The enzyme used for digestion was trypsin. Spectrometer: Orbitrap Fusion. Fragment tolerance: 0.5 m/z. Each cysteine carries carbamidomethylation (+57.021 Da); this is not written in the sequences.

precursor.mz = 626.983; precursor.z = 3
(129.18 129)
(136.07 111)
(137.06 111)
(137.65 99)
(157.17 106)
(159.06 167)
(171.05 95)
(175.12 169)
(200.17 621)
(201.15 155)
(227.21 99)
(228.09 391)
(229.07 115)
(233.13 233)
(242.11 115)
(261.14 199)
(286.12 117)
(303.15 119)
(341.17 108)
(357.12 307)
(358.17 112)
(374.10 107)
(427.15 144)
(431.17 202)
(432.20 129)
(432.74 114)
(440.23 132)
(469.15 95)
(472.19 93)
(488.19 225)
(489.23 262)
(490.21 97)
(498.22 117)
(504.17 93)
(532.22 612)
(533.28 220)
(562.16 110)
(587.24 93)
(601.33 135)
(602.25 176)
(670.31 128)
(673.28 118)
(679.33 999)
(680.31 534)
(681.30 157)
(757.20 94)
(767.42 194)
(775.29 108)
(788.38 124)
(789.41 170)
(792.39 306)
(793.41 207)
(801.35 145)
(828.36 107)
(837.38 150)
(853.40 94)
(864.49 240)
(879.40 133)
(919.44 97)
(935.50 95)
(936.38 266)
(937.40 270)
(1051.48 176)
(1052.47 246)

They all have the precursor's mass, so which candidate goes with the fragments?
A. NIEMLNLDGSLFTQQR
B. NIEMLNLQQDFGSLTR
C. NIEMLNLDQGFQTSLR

A, which is NIEMLNLDGSLFTQQR.

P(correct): 99%
Fragment assignments:
175.12	y1
200.17	a2
228.09	b2
286.12	y2-NH3
303.15	y2
357.12	b3
431.17	y3
440.23	y7(2+)
472.19	b8(2+)
488.19	b4
532.22	y4
533.28	y4 isotope
679.33	y5
680.31	y5 isotope
792.39	y6
828.36	b7
853.40	b15(2+)
879.40	y7
919.44	y8-NH3
936.38	y8
1051.48	y9